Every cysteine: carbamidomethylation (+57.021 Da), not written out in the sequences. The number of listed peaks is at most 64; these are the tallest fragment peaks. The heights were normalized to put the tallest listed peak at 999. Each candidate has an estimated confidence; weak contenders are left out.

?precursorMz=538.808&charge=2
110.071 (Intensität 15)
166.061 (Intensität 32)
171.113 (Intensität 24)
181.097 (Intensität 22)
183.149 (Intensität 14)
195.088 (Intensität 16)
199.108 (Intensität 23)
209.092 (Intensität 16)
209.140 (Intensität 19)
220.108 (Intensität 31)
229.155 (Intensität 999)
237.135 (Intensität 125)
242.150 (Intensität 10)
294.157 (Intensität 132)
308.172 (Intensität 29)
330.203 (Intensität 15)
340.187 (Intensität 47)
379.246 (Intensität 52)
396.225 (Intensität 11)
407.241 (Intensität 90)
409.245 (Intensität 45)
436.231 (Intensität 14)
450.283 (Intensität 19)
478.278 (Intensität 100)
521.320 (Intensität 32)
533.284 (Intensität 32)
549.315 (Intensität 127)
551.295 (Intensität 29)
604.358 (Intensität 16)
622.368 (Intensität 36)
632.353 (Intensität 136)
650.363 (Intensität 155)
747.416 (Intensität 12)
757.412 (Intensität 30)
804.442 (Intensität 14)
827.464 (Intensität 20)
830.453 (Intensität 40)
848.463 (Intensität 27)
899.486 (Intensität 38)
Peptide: VHGIAATPTPL
Estimated probability: 99%
Mods: none
Matched intensity: 87%
Bonds covered: 8 of 10
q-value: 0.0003
Protein: Acetyl-CoA hydrolase (acer-1, Q18599)
Protein's organism: Caenorhabditis elegans
Measured neutral mass: 1075.601 Da
Explained peaks: 229.155 = y2+ | 330.203 = y3+ | 237.135 = b2+ | 294.157 = b3+ | 407.241 = b4+ | 478.278 = b5+ | 549.315 = b6+ | 650.363 = b7+ | 747.416 = b8+ | 848.463 = b9+ | 409.245 = y4-H2O+ | 632.353 = b7-H2O+ | 830.453 = b9-H2O+ | 209.140 = a2+ | 379.246 = a4+ | 450.283 = a5+ | 521.320 = a6+ | 622.368 = a7+ | 171.113 = int(GI) | 181.097 = int(TP-H2O) | 195.088 = int(HG) | 199.108 = int(TP) | 242.150 = int(GIA) | 308.172 = int(HGI) | 110.071 = imm. H

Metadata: Taxon: Caenorhabditis elegans. Sample conditions: strain: syp-4::ha(ie29); gfp::cosa-1(meIs8); genotype: HA-tagged SYP-4, GFP-tagged COSA-1; material: meiotic nuclei from germline; time: young adult (48 hours after L1); medium: peptone-enriched nematode growth medium with E. coli OP50; treatment: bait: anti-HA antibody (SYP-4::HA); extract: anti-HA immunoprecipitation, in-gel digestion. Proteins were proteolysed with chymotrypsin.